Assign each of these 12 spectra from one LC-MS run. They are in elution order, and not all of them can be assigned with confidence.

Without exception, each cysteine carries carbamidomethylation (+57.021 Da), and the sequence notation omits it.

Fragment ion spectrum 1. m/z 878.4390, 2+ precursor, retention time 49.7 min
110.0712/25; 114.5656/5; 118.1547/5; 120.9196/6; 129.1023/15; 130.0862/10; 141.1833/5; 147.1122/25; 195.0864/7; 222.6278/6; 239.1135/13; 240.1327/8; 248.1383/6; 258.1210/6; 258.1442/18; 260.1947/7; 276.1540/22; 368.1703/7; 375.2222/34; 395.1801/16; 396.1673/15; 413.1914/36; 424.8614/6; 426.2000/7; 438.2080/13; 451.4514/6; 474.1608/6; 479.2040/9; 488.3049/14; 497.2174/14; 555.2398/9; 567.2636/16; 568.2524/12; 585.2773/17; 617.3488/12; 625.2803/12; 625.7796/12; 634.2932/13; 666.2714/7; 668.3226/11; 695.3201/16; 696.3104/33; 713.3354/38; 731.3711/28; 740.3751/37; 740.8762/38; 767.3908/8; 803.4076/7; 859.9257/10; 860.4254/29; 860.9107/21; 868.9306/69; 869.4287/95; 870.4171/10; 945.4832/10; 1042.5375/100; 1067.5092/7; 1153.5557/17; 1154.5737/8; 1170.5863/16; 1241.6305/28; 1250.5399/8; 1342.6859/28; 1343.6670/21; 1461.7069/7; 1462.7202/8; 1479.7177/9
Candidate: QFHTAQPAAADEIVEK at M+1
Match probability: 99%
Close rivals: n/a
Elemental formula: C77H119N21O26
Annotation:
147.11,y1
276.15,y2
375.22,y3
488.30,y4
617.35,y5
803.41,y7
945.48,y9
1042.54,y10
1170.59,y11
1241.63,y12
1342.69,y13
413.19,b3
585.28,b5
713.34,b6
634.29,b12++
1479.72,b14
129.10,y1-H2O
130.09,y1-NH3
258.14,y2-H2O
1153.56,y11-NH3
258.12,b2-H2O
395.18,b3-H2O
396.17,b3-NH3
497.22,b4-NH3
567.26,b5-H2O
568.25,b5-NH3
695.32,b6-H2O
696.31,b6-NH3
1250.54,b12-NH3
625.28,b12-H2O++
625.78,b12-NH3++
1461.71,b14-H2O
248.14,a2
868.93,precursor-H2O++
869.43,precursor-NH3++
239.11,HT internal
240.13,PAA internal
426.20,PAAAD internal
438.21,HTAQ internal
555.24,PAAADE internal
110.07,H immonium
1462.72,b14-H2O iso1

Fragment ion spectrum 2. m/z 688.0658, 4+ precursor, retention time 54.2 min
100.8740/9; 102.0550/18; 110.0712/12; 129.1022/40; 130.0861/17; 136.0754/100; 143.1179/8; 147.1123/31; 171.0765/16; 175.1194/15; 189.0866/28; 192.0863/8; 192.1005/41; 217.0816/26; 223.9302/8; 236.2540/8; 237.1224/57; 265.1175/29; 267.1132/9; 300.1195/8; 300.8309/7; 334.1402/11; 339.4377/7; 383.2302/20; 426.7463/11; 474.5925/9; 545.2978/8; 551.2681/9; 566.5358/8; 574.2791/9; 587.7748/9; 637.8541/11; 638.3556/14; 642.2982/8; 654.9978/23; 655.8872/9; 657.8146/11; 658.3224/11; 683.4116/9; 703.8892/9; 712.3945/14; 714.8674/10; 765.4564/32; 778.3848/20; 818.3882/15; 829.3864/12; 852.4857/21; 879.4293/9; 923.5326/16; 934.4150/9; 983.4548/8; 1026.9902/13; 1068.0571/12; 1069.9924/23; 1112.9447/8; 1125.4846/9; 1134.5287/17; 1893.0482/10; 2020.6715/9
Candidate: YTSEESSSELHEEESTASPSHAILK at M+1
Match probability: 90%
Close rivals: n/a
Elemental formula: C115H178N30O48
Annotation:
147.11,y1
765.46,y7
383.23,y7++
852.49,y8
426.75,y8++
923.53,y9
818.39,y15++
1069.99,y20++
1134.53,y21++
265.12,b2
129.10,y1-H2O
130.09,y1-NH3
334.14,b3-H2O
237.12,a2
171.08,TS-H2O internal
189.09,TS internal
217.08,SE internal
102.06,E immonium
110.07,H immonium
136.08,Y immonium

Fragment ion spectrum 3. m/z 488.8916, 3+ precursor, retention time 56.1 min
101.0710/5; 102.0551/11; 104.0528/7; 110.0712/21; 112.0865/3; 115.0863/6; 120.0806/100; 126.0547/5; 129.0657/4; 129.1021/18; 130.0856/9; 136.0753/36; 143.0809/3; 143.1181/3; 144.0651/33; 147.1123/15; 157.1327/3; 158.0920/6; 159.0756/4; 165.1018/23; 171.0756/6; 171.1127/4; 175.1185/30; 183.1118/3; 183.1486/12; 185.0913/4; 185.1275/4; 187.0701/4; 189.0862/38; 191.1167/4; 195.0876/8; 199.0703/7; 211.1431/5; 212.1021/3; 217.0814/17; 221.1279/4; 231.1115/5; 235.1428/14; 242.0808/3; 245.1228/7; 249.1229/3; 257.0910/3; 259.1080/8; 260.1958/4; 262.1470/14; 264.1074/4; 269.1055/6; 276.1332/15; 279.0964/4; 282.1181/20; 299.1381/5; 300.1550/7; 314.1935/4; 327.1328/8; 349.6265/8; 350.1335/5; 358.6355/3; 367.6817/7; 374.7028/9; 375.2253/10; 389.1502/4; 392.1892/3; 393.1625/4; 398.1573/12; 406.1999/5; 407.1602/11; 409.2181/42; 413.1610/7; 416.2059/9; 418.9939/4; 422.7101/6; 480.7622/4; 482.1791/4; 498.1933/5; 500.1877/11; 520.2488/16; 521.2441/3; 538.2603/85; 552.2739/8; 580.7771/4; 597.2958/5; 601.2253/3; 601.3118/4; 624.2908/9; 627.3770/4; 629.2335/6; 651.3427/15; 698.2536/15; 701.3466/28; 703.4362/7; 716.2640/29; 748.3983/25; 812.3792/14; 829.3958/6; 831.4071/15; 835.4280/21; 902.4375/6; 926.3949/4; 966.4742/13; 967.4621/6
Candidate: DTSGHMSPIEFSR at M+1
Match probability: 99%
Close rivals: n/a
Elemental formula: C61H94N18O22S
Annotation:
175.12,y1
262.15,y2
409.22,y3
538.26,y4
651.34,y5
748.40,y6
374.70,y6++
835.43,y7
966.47,y8
580.78,y10++
624.29,y11++
217.08,b2
498.19,b5
629.23,b6
716.26,b7
358.64,b7++
407.16,b8++
926.39,b9
158.09,y1-NH3
245.12,y2-NH3
392.19,y3-NH3
520.25,y4-H2O
199.07,b2-H2O
698.25,b7-H2O
349.63,b7-H2O++
398.16,b8-H2O++
189.09,a2
183.15,PI-CO internal
185.09,SP internal
195.09,GH internal
211.14,PI internal
264.11,SGH-H2O internal
269.11,HM internal
282.12,SGH internal
413.16,SGHM internal
102.06,E immonium
104.05,M immonium
110.07,H immonium
112.09,R-NH3 immonium
120.08,F immonium

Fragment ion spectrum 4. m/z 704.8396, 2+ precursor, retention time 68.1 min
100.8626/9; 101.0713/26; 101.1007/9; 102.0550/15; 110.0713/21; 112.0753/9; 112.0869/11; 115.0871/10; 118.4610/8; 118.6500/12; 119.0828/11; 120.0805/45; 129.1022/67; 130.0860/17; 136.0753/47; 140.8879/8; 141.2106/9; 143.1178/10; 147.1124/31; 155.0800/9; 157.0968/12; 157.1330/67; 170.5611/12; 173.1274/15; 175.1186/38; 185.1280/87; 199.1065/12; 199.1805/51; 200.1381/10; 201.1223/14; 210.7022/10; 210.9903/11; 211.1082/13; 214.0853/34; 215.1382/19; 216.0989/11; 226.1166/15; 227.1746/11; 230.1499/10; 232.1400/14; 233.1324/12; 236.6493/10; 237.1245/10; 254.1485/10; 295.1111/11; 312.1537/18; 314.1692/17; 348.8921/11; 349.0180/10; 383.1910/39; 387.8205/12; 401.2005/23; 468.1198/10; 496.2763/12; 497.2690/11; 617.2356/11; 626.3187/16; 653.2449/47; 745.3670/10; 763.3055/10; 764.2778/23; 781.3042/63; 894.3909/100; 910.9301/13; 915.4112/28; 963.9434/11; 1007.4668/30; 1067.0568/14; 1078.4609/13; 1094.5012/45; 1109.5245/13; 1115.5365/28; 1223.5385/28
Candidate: ALESILQCCTGR at M+1
Match probability: 99%
Close rivals: n/a
Elemental formula: C56H98N18O20S2
Annotation:
175.12,y1
232.14,y2
653.24,y5
781.30,y6
894.39,y7
1007.47,y8
1094.50,y9
1223.54,y10
185.13,b2
314.17,b3
401.20,b4
763.31,y6-H2O
764.28,y6-NH3
383.19,b4-H2O
496.28,b5-H2O
157.13,a2
173.13,SI-CO internal
199.18,IL-CO internal
201.12,SI internal
227.17,IL internal
101.07,Q immonium
102.06,E immonium
112.09,R-NH3 immonium

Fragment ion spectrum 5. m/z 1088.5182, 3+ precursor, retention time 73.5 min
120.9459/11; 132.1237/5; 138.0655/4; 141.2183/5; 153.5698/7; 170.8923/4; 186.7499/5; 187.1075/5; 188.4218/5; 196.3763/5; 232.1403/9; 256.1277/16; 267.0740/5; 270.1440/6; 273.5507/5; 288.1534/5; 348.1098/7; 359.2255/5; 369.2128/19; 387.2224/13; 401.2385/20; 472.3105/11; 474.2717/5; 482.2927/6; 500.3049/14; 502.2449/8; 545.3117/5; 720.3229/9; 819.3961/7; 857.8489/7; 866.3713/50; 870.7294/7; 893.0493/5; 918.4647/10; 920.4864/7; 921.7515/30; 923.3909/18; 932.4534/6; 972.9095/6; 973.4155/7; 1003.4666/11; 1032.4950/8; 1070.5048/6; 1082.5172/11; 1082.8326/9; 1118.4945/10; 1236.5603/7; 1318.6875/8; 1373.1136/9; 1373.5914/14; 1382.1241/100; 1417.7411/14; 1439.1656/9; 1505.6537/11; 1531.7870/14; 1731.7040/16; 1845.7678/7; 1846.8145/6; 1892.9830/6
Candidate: VSSLLPGHEGLEVVNPEGSQDDAEEEANKGR at M+1
Match probability: 99%
Close rivals: n/a
Elemental formula: C135H216N40O54
Annotation:
232.14,y2
474.27,y4
545.31,y5
932.45,y8
1003.47,y9
502.24,y9++
1118.49,y10
1505.65,y14
866.37,y16++
1845.77,y17
923.39,y17++
1236.56,y23++
1382.12,y26++
187.11,b2
387.22,b4
500.30,b5
920.49,b9
1318.69,b13
1417.74,b14
1531.79,b15
857.85,y16-NH3++
1373.11,y26-H2O++
1373.59,y26-NH3++
256.13,b3-H2O
369.21,b4-H2O
482.29,b5-H2O
359.23,a4
472.31,a5
1082.52,precursor-NH3+++
270.14,SSL-H2O internal
288.15,SSL internal
401.24,SSLL internal

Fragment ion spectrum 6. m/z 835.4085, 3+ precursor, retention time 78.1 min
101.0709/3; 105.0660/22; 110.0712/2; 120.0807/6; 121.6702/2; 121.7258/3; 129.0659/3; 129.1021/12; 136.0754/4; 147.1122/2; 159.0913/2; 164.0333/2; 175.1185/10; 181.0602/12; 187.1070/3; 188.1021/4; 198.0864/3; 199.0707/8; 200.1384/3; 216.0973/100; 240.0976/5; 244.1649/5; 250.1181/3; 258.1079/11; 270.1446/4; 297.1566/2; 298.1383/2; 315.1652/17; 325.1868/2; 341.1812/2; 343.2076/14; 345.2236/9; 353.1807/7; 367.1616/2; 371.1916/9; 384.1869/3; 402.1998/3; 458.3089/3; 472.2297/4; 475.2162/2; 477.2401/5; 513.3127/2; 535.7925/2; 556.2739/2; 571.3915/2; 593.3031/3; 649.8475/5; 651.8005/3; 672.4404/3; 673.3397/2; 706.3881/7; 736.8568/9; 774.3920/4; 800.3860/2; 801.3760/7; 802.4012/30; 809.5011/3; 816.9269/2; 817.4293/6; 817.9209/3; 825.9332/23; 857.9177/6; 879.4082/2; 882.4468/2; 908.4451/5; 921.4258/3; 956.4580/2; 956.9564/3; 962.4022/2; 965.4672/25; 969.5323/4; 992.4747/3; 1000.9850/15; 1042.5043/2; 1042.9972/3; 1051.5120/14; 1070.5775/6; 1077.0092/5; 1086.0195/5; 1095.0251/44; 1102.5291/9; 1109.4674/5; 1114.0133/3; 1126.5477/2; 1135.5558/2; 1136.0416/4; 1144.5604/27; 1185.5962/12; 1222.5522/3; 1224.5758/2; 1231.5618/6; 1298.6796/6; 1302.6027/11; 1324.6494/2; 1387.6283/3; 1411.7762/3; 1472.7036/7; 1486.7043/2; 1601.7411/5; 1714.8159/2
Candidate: SQVSTANTLEGIAEHYPVESAGSR at M+1
Match probability: 99%
Close rivals: n/a
Elemental formula: C105H167N31O40
Annotation:
175.12,y1
477.24,y5
353.18,y7++
802.40,y8
965.47,y9
1102.53,y10
1231.56,y11
1302.60,y12
651.80,y12++
1472.70,y14
736.86,y14++
1601.74,y15
801.38,y15++
1714.82,y16
857.92,y16++
908.45,y17++
1000.99,y19++
1051.51,y20++
1095.03,y21++
1144.56,y22++
216.10,b2
315.17,b3
402.20,b4
956.46,y18-H2O++
956.96,y18-NH3++
992.47,y19-NH3++
1042.50,y20-H2O++
1043.00,y20-NH3++
1086.02,y21-H2O++
1135.56,y22-H2O++
1136.04,y22-NH3++
198.09,b2-H2O
199.07,b2-NH3
297.16,b3-H2O
298.14,b3-NH3
384.19,b4-H2O
556.27,b6-H2O
188.10,a2
129.07,AG internal
187.11,VS internal
371.19,EGIA internal
101.07,Q immonium
110.07,H immonium
136.08,Y immonium

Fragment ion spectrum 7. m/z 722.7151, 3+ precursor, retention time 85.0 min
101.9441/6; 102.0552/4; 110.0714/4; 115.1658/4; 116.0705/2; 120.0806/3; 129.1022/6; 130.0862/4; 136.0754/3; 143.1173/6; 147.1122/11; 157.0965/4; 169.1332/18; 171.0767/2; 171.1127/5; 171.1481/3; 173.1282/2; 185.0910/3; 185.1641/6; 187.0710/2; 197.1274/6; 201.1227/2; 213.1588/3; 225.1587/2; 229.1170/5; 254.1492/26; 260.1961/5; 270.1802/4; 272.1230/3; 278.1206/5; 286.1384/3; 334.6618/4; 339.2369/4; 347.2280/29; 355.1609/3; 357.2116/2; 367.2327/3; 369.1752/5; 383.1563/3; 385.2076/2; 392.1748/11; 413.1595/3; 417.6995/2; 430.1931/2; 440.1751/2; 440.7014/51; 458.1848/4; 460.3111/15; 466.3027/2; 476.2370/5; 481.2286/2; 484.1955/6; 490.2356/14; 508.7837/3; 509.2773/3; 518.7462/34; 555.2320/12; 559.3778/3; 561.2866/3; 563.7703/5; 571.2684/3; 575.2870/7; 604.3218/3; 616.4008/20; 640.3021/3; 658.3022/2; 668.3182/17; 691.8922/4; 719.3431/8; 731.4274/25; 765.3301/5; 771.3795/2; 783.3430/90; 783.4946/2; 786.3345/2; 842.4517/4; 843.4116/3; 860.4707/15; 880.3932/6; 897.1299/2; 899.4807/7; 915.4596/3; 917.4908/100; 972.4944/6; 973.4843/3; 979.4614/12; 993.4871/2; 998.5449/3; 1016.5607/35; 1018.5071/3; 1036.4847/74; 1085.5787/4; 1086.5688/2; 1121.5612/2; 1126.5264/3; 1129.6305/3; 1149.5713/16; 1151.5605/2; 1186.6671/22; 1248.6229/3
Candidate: HGAM[Oxidation]AALDPVGLVGEN[Deamidated]GVISLK at M+1
Match probability: 90%
Close rivals: n/a
Elemental formula: C94H157N25O31S
Annotation:
147.11,y1
260.20,y2
347.23,y3
460.31,y4
559.38,y5
616.40,y6
731.43,y7
860.47,y8
917.49,y9
1016.56,y10
508.78,y10++
1186.67,y12
691.89,y14++
413.16,b4
484.20,b5
555.23,b6
278.12,b6++
668.32,b7
334.66,b7++
783.34,b8
392.17,b8++
880.39,b9
440.70,b9++
979.46,b10
490.24,b10++
1036.48,b11
518.75,b11++
1149.57,b12
575.29,b12++
129.10,y1-H2O
130.09,y1-NH3
357.21,y7-H2O++
842.45,y8-H2O
899.48,y9-H2O
998.54,y10-H2O
604.32,b7-CH4SO
719.34,b8-CH4SO
765.33,b8-H2O
915.46,b10-CH4SO
481.23,b10-H2O++
143.12,GL-CO internal
157.10,VG internal
169.13,PV-CO internal
171.11,GL internal
173.13,IS-CO internal
185.16,LV-CO internal
187.07,GE internal
197.13,PV internal
201.12,IS internal
213.16,LV internal
229.12,LD internal
254.15,PVG internal
270.18,VGL internal
272.12,N[Deamidated]GV internal
286.14,VGE internal
367.23,PVGL internal
369.18,DPVG internal
385.21,N[Deamidated]GVI internal
466.30,PVGLV internal
102.06,E immonium
110.07,H immonium

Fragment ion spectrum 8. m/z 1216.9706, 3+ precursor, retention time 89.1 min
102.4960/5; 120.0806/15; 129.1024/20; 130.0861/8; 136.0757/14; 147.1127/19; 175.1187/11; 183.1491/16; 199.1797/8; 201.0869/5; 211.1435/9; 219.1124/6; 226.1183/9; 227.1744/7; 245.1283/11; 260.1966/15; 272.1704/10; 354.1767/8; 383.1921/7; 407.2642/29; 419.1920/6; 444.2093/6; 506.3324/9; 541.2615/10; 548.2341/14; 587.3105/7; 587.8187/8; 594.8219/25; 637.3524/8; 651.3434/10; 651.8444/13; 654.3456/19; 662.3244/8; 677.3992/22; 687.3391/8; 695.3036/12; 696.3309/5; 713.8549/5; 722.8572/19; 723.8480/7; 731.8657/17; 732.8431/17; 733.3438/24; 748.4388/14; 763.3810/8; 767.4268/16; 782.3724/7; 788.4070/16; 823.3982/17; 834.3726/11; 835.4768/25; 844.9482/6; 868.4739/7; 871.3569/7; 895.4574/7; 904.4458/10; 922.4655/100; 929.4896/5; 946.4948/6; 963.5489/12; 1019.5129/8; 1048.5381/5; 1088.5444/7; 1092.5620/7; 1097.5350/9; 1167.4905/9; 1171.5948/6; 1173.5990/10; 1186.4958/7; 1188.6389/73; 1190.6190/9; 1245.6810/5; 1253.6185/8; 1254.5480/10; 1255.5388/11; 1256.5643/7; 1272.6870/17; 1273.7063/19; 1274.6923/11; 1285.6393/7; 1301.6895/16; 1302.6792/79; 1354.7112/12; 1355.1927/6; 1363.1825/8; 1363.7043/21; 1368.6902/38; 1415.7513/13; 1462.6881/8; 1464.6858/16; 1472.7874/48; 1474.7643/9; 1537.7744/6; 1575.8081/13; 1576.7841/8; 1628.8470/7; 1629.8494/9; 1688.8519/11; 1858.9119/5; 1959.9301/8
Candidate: FAAEEFKVPPSTSAIITN[Deamidated]DGVGINPQQSAGNVFLK at M+1
Match probability: 80%
Close rivals: FAAEEFKVPPSTSAIITNDGVGINPQQSAGNVFLK at M+2 (confidence 10%)
Deamidation and a 13C precursor both add about 1 Da.
Annotation (first sequence):
147.11,y1
260.20,y2
407.26,y3
506.33,y4
677.40,y6
748.44,y7
1188.64,y11
594.82,y11++
1302.68,y12
651.84,y12++
1415.75,y13
1472.79,y14
1858.91,y18
1363.70,y27++
219.11,b2
419.19,b4
548.23,b5
695.30,b6
823.40,b7
922.47,b8
1019.51,b9
731.87,b14++
1575.81,b15
788.41,b15++
844.95,b16++
1088.54,b21++
1173.60,b23++
129.10,y1-H2O
130.09,y1-NH3
946.49,y9-NH3
1285.64,y12-NH3
1354.71,y27-H2O++
1355.19,y27-NH3++
904.45,b8-H2O
687.34,b13-H2O++
722.86,b14-H2O++
199.18,II-CO internal
201.09,AE internal
226.12,PQ internal
227.17,II internal
354.18,PQQ internal
383.19,PPST internal
444.21,PSTSA internal
541.26,PPSTSA internal
120.08,F immonium

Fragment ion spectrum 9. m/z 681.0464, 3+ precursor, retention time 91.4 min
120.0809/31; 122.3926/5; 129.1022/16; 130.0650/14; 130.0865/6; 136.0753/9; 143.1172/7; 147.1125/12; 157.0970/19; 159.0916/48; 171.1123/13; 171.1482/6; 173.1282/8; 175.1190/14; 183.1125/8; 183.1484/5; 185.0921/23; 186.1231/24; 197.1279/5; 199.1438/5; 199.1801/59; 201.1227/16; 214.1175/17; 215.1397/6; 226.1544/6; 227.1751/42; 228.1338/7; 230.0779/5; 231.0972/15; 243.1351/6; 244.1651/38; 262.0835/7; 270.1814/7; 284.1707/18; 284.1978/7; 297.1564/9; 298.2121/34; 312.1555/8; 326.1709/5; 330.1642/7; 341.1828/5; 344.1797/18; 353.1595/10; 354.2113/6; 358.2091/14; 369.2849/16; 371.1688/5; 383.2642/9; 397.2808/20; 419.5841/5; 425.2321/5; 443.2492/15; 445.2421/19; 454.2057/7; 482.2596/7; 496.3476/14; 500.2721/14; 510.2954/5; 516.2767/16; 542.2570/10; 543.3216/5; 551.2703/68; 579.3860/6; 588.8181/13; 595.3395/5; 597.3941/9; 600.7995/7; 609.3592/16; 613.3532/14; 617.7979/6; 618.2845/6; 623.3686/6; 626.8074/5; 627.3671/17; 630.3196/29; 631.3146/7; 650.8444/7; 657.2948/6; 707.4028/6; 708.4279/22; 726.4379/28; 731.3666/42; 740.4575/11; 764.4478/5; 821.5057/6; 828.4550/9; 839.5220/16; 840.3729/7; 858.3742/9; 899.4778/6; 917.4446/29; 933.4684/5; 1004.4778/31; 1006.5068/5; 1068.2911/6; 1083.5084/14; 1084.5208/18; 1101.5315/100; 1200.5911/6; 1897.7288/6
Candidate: LLAVVTEIVPSWTNASNPK at M+2
Match probability: 99%
Close rivals: n/a
Elemental formula: C93H151N23O28
Annotation:
147.11,y1
244.17,y2
358.21,y3
445.24,y4
516.28,y5
630.32,y6
731.37,y7
917.44,y8
1004.48,y9
1101.53,y10
551.27,y10++
1200.59,y11
600.80,y11++
227.18,b2
298.21,b3
397.28,b4
496.35,b5
597.39,b6
726.44,b7
839.52,b8
129.10,y1-H2O
130.09,y1-NH3
226.15,y2-H2O
341.18,y3-NH3
214.12,y4-H2O++
579.39,b6-H2O
708.43,b7-H2O
821.51,b8-H2O
199.18,a2
369.28,a4
143.12,AV-CO internal
157.10,PS-CO internal
171.11,AV internal
171.15,VV-CO internal
173.13,VT-CO internal
183.11,VT-H2O internal
185.09,PS internal
197.13,VP internal
199.14,VV internal
201.12,VT internal
215.14,EI-CO internal
231.10,TE internal
243.14,EI internal
270.18,AVV internal
284.20,LAV internal
312.16,VTE-H2O internal
326.17,TEI-H2O internal
330.16,VTE internal
344.18,TEI internal
353.16,PSW-H2O internal
371.17,PSW internal
383.26,LAVV internal
443.25,VTEI internal
657.29,PSWTNA internal
159.09,W immonium

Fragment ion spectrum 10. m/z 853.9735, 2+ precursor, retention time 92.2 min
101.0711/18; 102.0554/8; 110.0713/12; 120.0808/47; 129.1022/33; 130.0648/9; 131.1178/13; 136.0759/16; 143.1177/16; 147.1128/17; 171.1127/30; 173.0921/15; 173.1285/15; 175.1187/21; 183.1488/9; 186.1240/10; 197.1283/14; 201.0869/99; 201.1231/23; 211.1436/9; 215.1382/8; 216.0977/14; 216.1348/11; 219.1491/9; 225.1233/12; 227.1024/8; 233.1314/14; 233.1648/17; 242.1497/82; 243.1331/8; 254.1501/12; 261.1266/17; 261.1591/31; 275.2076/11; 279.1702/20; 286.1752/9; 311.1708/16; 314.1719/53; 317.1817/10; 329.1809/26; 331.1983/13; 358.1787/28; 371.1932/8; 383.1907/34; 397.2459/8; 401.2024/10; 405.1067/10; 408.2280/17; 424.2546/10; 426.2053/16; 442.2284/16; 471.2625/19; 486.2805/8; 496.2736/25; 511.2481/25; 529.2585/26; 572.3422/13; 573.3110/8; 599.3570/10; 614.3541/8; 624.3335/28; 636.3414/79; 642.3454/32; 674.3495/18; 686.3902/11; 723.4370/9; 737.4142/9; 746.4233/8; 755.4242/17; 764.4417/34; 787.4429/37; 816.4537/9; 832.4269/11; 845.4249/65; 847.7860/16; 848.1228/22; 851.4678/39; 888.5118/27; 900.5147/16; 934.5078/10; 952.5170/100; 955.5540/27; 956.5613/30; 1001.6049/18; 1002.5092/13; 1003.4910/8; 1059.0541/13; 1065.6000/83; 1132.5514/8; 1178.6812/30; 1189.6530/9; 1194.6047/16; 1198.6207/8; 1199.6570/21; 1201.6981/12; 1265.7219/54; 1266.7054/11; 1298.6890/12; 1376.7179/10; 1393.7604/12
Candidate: AEIQSLITSKPIM[Oxidation]LF
Match probability: 98%
Close rivals: n/a
Elemental formula: C78H131N17O23S; Error: +0.0 ppm; Peptide ends: one end was not made by the enzyme
Annotation:
279.17,y2
426.21,y3
636.34,y5
764.44,y6
851.47,y7
952.52,y8
1065.60,y9
1178.68,y10
1265.72,y11
201.09,b2
314.17,b3
442.23,b4
529.26,b5
642.35,b6
755.42,b7
261.16,y2-H2O
572.34,y5-CH4SO
888.51,y8-CH4SO
934.51,y8-H2O
1001.60,y9-CH4SO
511.25,b5-H2O
624.33,b6-H2O
737.41,b7-H2O
173.09,a2
286.18,a3
614.35,a6
173.13,SL-CO internal
183.15,PI-CO internal
197.13,IT-H2O internal
201.12,SL internal
211.14,PI internal
215.14,IT internal
216.10,QS internal
216.13,SK internal
225.12,EI-H2O internal
233.13,IM[Oxidation]-CO internal
242.15,IQ internal
243.13,EI internal
261.13,IM[Oxidation] internal
311.17,IQS-H2O internal
317.18,TSK internal
329.18,IQS internal
358.18,PIM[Oxidation] internal
371.19,EIQ internal
471.26,PIM[Oxidation]L internal
101.07,Q immonium
102.06,E immonium
120.08,F immonium

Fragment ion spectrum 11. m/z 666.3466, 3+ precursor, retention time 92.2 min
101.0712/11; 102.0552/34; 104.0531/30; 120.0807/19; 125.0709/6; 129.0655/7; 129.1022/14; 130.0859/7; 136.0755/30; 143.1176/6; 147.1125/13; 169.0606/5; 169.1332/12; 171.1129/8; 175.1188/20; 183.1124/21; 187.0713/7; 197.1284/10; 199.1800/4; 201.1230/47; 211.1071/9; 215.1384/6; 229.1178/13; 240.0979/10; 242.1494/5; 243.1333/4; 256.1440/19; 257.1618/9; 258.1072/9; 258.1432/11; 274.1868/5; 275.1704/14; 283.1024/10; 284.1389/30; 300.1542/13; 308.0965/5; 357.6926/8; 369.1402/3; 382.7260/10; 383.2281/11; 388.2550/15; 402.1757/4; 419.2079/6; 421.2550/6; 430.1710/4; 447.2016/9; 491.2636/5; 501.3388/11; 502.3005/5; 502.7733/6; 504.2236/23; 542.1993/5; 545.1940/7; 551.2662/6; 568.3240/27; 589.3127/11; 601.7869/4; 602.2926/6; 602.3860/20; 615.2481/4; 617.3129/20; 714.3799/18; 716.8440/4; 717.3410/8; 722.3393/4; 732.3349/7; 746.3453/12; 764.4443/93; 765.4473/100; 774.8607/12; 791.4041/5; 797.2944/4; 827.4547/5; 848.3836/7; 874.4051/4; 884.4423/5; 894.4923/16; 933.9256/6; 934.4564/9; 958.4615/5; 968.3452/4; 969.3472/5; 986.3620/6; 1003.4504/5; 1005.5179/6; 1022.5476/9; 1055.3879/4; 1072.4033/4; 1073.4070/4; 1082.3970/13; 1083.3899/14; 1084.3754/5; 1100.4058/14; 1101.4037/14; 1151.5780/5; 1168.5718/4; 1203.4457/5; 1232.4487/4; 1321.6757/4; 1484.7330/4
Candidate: EVPWYGIEQEYTLLQK at M+1
Match probability: 90%
Close rivals: n/a
Elemental formula: C94H138N20O28
Annotation:
147.11,y1
275.17,y2
388.26,y3
501.34,y4
602.39,y5
765.45,y6
383.23,y6++
894.49,y7
1022.55,y8
884.44,y14++
229.12,b2
732.33,b6
129.10,y1-H2O
130.09,y1-NH3
257.16,y2-H2O
258.14,y2-NH3
1005.52,y8-NH3
502.77,y8-H2O++
211.11,b2-H2O
102.06,a1
201.12,a2
300.15,GIE internal
447.20,PWY internal
504.22,PWYG internal
746.35,PWYGIE internal
101.07,Q immonium
136.08,Y immonium

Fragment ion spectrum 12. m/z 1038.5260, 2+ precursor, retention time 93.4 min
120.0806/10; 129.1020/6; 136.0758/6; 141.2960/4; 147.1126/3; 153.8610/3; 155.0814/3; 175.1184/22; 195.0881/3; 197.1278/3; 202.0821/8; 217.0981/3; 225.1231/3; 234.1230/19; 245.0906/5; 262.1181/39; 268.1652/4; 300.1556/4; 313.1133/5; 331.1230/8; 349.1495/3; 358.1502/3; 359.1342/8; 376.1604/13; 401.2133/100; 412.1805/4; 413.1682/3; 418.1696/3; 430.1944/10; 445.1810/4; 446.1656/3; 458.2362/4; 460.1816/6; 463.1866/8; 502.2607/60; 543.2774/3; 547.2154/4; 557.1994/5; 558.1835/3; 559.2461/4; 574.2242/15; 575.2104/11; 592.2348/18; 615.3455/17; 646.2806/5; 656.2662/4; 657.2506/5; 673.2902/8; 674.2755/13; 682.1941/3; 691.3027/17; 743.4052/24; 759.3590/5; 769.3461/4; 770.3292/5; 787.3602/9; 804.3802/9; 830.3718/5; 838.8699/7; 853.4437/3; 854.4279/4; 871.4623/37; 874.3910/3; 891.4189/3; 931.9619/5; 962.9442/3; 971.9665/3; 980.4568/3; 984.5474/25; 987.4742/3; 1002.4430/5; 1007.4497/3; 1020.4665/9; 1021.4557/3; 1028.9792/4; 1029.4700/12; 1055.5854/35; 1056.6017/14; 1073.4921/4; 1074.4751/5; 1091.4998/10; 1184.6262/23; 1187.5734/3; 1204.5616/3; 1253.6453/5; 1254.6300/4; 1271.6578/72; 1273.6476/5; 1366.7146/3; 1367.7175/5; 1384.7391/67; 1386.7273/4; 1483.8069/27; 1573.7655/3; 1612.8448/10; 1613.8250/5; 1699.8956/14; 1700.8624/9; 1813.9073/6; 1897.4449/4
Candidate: NFNSEVLSEAIQQLTPER at M+1
Match probability: 99%
Close rivals: n/a
Elemental formula: C89H143N25O32
Annotation:
175.12,y1
401.21,y3
502.26,y4
615.35,y5
743.41,y6
871.46,y7
984.55,y8
1055.59,y9
1184.63,y10
1271.66,y11
1384.74,y12
1483.81,y13
1612.84,y14
1699.90,y15
1813.91,y16
262.12,b2
376.16,b3
463.19,b4
592.23,b5
691.30,b6
804.38,b7
891.42,b8
1020.47,b9
1091.50,b10
1573.77,b14
853.44,y7-H2O
854.43,y7-NH3
1253.65,y11-H2O
1254.63,y11-NH3
1366.71,y12-H2O
1367.72,y12-NH3
245.09,b2-NH3
358.15,b3-H2O
359.13,b3-NH3
445.18,b4-H2O
446.17,b4-NH3
574.22,b5-H2O
575.21,b5-NH3
673.29,b6-H2O
674.28,b6-NH3
787.36,b7-NH3
874.39,b8-NH3
1002.44,b9-H2O
1073.49,b10-H2O
1074.48,b10-NH3
234.12,a2
202.08,NS internal
313.11,NSE-H2O internal
331.12,NSE internal
349.15,FNS internal
430.19,NSEV internal
120.08,F immonium

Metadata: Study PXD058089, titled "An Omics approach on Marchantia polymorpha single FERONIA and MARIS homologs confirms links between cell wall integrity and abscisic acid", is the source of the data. Organism of origin: Marchantia polymorpha. Sample details: run type: fraction series; material: thallus with rhizoids; pooled conditions: Tak-1, Tak-2, Mpfer-1, Mpmri-1; extract: strong cation exchange fractionation; fraction: SCX fraction 8. Proteins were proteolysed with trypsin. Data were collected with HCD fragmentation on Q Exactive Plus.